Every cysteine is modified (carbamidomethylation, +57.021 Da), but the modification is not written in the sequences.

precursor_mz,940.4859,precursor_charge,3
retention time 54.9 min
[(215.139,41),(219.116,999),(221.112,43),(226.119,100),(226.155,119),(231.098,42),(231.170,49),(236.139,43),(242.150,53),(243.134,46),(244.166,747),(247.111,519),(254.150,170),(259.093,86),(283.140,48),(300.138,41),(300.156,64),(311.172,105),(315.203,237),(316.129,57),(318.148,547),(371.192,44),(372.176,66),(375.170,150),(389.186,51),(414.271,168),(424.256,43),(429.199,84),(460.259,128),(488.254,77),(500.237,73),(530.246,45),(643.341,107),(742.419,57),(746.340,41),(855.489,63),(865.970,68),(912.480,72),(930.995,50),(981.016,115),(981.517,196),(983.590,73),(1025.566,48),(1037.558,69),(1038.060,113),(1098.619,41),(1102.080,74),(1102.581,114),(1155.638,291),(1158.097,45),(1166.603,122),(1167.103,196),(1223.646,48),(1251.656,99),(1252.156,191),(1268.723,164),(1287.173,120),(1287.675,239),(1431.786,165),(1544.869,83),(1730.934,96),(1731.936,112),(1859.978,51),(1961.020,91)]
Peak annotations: IT internal at 215.139, a2 at 219.116, y2-H2O at 226.155, TE internal at 231.098, AGL internal at 242.150, LE internal at 243.134, y2 at 244.166, b2 at 247.111, b3-CH4SO at 254.150, EE internal at 259.093, b3-H2O at 300.138, GLE internal at 300.156, b4-CH4SO at 311.172, y3 at 315.203, b3 at 318.148, AGLE internal at 371.192, LEE internal at 372.176, b4 at 375.170, y4 at 414.271, b5-CH4SO at 424.256, GLEE internal at 429.199, a5 at 460.259, b5 at 488.254, y6 at 643.341, b7 at 746.340, y8 at 855.489, y16 2+ at 865.970, y18 2+ at 981.016, y18 2+ isotope at 981.517, y9 at 983.590, y19 2+ at 1037.558, y19 2+ isotope at 1038.060, y10 at 1098.619, y20 2+ at 1102.080, y20 2+ isotope at 1102.581, y11 at 1155.638, y21-NH3 2+ at 1158.097, y21 2+ at 1166.603, y21 2+ isotope at 1167.103, y23 2+ at 1251.656, y23 2+ isotope at 1252.156, y12 at 1268.723, y24 2+ at 1287.173, y24 2+ isotope at 1287.675, y13 at 1431.786, y14 at 1544.869, y16 at 1730.934, y16 isotope at 1731.936, y17 at 1859.978, y18 at 1961.020
Putative IDs:
1. M[+15.9949]VAGLEEITEGELYIGDKLVNDVAPK, 99%
Mods: oxidation on M1
Formula: C124H203N29O43S
Calculated mass: 2818.4310 Da
Intensity explained: 91%
Organism: Acetivibrio thermocellus
Observed mass: 2818.436 Da
Order not fixed by the main ion series: M1-V2, G11-E12, L19-V20, N21-D22, P25-K26

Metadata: The sample: organism: SEM1b microbial consortium (Ruminiclostridium thermocellum, Coprothermobacter proteolyticus, Methanothermobacter thermautotrophicus and others); material: cells from culture; medium: spruce cellulose medium; time: 38 h. Digestion was done with trypsin. Fragmentation: HCD; instrument: Q Exactive.